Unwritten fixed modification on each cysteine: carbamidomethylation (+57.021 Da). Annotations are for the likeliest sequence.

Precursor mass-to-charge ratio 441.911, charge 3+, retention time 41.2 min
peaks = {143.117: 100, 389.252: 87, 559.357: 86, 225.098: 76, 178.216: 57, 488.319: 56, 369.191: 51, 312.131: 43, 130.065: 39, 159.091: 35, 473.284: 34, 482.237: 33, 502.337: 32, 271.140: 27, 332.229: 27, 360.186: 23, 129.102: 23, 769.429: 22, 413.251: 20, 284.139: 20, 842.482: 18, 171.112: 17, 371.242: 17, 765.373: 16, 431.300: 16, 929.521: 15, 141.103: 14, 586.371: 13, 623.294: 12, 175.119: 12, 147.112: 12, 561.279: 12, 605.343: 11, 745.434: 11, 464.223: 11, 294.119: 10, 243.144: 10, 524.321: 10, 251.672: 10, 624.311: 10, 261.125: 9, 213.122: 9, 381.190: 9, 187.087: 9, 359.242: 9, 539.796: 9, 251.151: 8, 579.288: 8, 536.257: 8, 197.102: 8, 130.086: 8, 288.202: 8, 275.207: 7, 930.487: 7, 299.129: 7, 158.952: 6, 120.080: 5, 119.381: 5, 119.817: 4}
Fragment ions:
| m/z | ion |
|---|---|
| 129.10 | y1-H2O |
| 130.09 | y1-NH3 |
| 143.12 | a2 |
| 147.11 | y1 |
| 159.09 | immonium W |
| 171.11 | b2 |
| 197.10 | internal SH-CO |
| 225.10 | internal SH |
| 284.14 | internal PW |
| 294.12 | internal SHS-H2O |
| 312.13 | internal SHS |
| 371.24 | y2-H2O |
| 389.25 | y2 |
| 413.25 | internal AVK(gg) |
| 464.22 | b5-H2O |
| 482.24 | b5 |
| 488.32 | y3 |
| 559.36 | y4 |
| 561.28 | b6-H2O |
| 579.29 | b6 |
| 745.43 | y5 |
| 765.37 | b7 |
| 842.48 | y6 |
| 929.52 | y7 |
Proposed peptides: {"GLSHSPWAVK(gg)K": "firm, 99%"}
Intensity explained: 58% | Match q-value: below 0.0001 | Protein match: Lymphokine-activated killer T-cell-originated protein kinase (PBK, Q96KB5) | Residues: 55-65 | Organism: Homo sapiens | Measured neutral mass: 1322.711 Da | Residues the ladder does not order: G1-L2, S3-H4

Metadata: Taxonomy: Homo sapiens. Experimental condition: strain: HEK293T; material: cells; genotype: mysterin RING finger mutant (H4014N) overexpression; extract: K-ε-GG ubiquitin remnant peptide enrichment. The peptides result from digestion with trypsin. Instrument = Orbitrap Fusion Lumos; fragmentation = HCD.